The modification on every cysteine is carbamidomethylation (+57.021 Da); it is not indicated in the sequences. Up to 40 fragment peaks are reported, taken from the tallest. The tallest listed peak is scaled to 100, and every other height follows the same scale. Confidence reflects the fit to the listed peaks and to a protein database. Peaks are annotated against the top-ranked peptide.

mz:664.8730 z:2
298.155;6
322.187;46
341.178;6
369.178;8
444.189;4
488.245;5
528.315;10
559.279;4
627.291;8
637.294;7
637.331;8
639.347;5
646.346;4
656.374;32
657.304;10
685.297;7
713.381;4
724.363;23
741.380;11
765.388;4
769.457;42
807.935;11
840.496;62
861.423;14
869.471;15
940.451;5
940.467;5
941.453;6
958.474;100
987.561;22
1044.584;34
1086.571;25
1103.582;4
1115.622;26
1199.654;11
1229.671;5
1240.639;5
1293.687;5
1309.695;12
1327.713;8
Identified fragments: y5 at 528.32 | y6 at 656.37 | y7 at 769.46 | y8 at 840.50 | y9 at 987.56 | y10 at 1044.58 | y11 at 1115.62 | y12 at 1229.67 | y6-NH3 at 639.35
Assignment: VNAGFAIQNLGPK
Chance of being right: 0.99
PTMs: none
Molecular formula: C60H97N17O17
Calculated mass: 1327.7248 Da
Share of listed intensity explained: 38%
Cleavages seen: 8 of 12
Protein: Type IX secretion system protein PorV domain-containing protein (D1631_08170, A0A3M7LDE2)
Taxon: Chryseobacterium nematophagum
Measured neutral mass: 1327.731 Da
Residues whose order the peaks leave open: N9-K13

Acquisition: The sample is from Chryseobacterium nematophagum. Protease used: trypsin. Analysis was carried out on timsTOF HT.